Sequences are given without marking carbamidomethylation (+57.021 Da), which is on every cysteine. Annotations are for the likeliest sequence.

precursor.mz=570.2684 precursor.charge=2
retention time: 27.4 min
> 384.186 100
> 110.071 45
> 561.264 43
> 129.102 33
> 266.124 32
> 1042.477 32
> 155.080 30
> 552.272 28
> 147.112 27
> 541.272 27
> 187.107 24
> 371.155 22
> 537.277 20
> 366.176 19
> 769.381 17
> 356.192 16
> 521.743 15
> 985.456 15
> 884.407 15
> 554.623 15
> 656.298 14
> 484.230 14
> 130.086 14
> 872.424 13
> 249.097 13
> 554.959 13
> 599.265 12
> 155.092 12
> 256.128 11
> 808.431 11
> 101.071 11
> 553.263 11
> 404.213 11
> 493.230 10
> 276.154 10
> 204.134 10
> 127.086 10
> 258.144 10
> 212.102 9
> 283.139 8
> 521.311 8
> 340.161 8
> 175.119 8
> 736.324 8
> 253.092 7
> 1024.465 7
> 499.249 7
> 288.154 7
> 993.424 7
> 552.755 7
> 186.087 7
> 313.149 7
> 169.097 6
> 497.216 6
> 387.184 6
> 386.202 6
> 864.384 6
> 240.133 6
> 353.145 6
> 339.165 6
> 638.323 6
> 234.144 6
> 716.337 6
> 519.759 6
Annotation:
* 110.071 = immonium H
* 561.264 = prec-H2O²⁺
* 129.102 = y1-H2O
* 266.124 = int. HQ
* 1042.477 = y9
* 155.080 = b2
* 147.112 = y1
* 541.272 = y4
* 371.155 = b4
* 366.176 = int. LDH
* 769.381 = y6
* 521.743 = y9²⁺
* 985.456 = y8
* 884.407 = y7
* 656.298 = y5
* 484.230 = y8-H2O²⁺
* 130.086 = y1-NH3
* 599.265 = b6
* 256.128 = b3
* 101.071 = immonium Q
* 404.213 = y3
* 493.230 = y8²⁺
* 276.154 = y2
* 127.086 = a2
* 258.144 = y2-H2O
* 736.324 = b7
* 253.092 = int. DH
* 1024.465 = y9-H2O
* 993.424 = b9
* 497.216 = b9²⁺
* 387.184 = y3-NH3
* 386.202 = y3-H2O
* 864.384 = b8
* 353.145 = b4-H2O
Best match: PGTDLDHQEK (99%)
PTMs: none
Chemical formula: C47H74N14O19
Precursor error: -2.8 ppm
Intensity explained: 58%
Backbone bonds with an ion: 9 of 9
Protein match: Rhophilin-2 (RHPN2, Q8IUC4)
Protein positions: 371-380
Taxon: Homo sapiens

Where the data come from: The sample originates from Homo sapiens. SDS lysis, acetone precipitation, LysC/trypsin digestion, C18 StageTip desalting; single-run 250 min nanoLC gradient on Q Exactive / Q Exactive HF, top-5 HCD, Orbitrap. Conditions of this sample: material: primary fallopian tube epithelial cells. Digested with trypsin. Fragmentation mode: HCD.